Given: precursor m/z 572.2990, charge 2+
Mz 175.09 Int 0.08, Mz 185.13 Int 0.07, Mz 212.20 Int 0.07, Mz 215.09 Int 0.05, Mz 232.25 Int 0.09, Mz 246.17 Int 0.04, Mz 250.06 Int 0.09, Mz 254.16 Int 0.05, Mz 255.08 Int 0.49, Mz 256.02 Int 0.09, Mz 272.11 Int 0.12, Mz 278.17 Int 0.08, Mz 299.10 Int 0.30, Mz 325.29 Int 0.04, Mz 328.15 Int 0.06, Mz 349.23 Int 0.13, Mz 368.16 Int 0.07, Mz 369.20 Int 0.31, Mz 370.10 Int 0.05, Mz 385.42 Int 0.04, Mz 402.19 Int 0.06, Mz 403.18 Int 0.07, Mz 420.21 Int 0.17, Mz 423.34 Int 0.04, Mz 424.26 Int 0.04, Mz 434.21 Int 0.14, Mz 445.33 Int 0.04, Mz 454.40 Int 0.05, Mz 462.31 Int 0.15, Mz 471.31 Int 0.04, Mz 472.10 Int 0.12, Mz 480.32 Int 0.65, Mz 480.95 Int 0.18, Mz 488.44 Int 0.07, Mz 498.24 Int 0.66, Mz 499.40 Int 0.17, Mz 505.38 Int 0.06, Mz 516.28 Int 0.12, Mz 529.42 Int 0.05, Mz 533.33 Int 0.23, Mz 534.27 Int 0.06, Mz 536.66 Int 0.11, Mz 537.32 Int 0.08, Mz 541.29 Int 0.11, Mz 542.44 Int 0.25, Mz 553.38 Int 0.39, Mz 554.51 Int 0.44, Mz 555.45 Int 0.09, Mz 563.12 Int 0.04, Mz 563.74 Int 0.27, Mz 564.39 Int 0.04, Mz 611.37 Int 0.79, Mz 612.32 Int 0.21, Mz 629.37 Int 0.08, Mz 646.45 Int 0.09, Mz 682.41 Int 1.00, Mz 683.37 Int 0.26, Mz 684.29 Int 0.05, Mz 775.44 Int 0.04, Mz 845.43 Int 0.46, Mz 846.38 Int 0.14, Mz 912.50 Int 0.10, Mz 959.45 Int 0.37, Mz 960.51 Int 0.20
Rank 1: AINYAIEHGR
Reliability: very high
Modified residues: none
Chemical formula: C50H78N16O15
Calculated monoisotopic mass: 1142.5833 Da
Mass error: +0.2 ppm
Intensity explained: 63%
Bonds covered: 8 of 9
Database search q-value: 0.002
Organism: Thermaerobacillus caldiproteolyticus
Observed mass: 1142.583 Da
Order not fixed by the main ion series: A1-I2
Fragment ions: 682.41 (y_6) | 611.37 (y_5) | 498.24 (y_4) | 480.32 (y_8²⁺) | 845.43 (y_7) | 959.45 (y_8) | 369.20 (y_3) | 299.10 (b_3) | 683.37 (y_6+i) | 533.33 (b_5) | 612.32 (y_5+i) | 960.51 (y_8+i) | 499.40 (y_4+i) | 462.31 (b_4) | 846.38 (y_7+i) | 434.21 (a_4) | 516.28 (b_5-NH3) | 912.50 (b_8) | 646.45 (b_6) | 232.25 (y_2) | 175.09 (y_1) | 629.37 (b_6-NH3) | 185.13 (b_2) | 505.38 (a_5) | 534.27 (b_5+i) | 215.09 (y_2-NH3) | 370.10 (y_3+i) | 423.34 (y_7²⁺) | 775.44 (b_7) | 445.33 (b_4-NH3)

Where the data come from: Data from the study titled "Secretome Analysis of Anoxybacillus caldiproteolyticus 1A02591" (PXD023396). The sample analysed here came from Thermaerobacillus caldiproteolyticus. Experimental condition: strain: 1A02591; material: culture supernatant (secretome); medium: casein medium (0.3% casein, 0.2% yeast extract, artificial seawater, pH 7.5); time: 12 h growth at 55°C; extract: TCA/acetone precipitated proteins, trypsin digest; genome: JAEILW000000000. The sample was digested using trypsin. Which instrument and fragmentation? LTQ Orbitrap Elite and CID. Fragment m/z values are accurate only to about 0.5.